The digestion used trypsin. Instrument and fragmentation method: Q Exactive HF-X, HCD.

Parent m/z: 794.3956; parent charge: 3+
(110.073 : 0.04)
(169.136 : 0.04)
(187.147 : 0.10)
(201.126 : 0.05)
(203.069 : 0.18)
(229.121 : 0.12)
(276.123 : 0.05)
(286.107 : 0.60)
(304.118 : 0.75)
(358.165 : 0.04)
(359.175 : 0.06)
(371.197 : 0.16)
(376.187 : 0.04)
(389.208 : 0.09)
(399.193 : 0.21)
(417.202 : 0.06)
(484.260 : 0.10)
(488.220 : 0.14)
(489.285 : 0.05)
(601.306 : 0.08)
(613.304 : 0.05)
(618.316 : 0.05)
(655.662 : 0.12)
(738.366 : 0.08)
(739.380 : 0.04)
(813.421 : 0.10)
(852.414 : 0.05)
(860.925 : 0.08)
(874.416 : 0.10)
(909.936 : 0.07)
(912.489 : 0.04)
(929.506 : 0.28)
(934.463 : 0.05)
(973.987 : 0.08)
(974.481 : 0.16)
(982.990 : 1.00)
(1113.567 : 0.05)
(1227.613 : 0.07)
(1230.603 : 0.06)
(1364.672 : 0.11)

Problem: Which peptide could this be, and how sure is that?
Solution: SDTIPFNEIHNSNVSLEHEAK
Est. probability: 0.99
Lower-ranked matches: -

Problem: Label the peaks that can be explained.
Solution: imm(H) (110.07), y2-NH3 (201.13), b2 (203.07), a3 (276.12), b3-H2O (286.11), b3 (304.12), internal PFN (359.18), a4 (389.21), b4-H2O (399.19), b4 (417.20), y4 (484.26), internal PFNE (488.22), internal PFNEI (601.31), y5 (613.30), internal PFNEIH (738.37), y13++ (739.38), y7 (813.42), y15-NH3++ (852.41), y15++ (860.93), y8 (912.49), y16++ (934.46), y17-H2O++ (973.99), y17-NH3++ (974.48), y17++ (982.99), y10 (1113.57), y11 (1227.61), y12 (1364.67)
Further peaks fit a co-eluting peptide: LDENGEPTLELNDK (2+, m/z 793.90): b2 (229.12), b3 (358.17), y3 (376.19), y5 (618.32), y8 (929.51)